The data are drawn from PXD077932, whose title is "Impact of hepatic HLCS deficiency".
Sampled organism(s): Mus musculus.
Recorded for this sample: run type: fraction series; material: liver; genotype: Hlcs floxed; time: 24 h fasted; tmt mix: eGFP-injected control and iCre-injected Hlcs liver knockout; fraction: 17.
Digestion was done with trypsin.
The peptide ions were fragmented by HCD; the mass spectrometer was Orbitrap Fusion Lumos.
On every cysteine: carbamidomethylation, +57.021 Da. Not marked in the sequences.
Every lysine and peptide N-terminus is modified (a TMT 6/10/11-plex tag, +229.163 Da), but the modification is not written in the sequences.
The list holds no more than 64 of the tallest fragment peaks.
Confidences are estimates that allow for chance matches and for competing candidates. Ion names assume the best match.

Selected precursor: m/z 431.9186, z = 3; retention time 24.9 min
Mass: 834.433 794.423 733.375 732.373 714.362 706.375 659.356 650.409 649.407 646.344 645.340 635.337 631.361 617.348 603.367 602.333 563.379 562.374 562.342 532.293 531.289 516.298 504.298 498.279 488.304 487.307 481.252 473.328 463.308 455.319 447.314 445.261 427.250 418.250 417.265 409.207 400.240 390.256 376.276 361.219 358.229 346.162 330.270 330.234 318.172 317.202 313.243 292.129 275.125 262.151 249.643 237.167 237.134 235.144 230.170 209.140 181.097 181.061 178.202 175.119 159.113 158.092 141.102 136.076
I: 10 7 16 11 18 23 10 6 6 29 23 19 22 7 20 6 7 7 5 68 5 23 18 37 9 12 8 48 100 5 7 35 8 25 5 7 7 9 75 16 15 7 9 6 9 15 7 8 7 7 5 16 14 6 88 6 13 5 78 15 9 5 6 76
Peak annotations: 230.170: tag ion | 330.234: a1 | 358.229: b1 | 376.276: y1 | 417.265: a2 | 427.250: b2-H2O | 445.261: b2 | 463.308: y2 | 488.304: a3 | 516.298: b3 | 562.374: y3 | 617.348: a4 | 645.340: b4 | 649.407: y4 | 714.362: b5-H2O | 732.373: b5
Matches:
1. QSAESVSK 0.99
Molecular formula: C49[13C]8H98N12[15N]2O19
Precursor error: -0.2 ppm
Bonds covered: 7 of 7
Protein's organism: Mus musculus
Looks chimeric with: STNVVYQAHHVSR, charge 4, m/z 432.49; its peaks: 175.119: y1 | 262.151: y2 | 361.219: y3 | 418.250: b2 | 498.279: y4 | 532.293: b3 | 631.361: b4 | 635.337: y5 | 706.375: y6 | 834.433: y7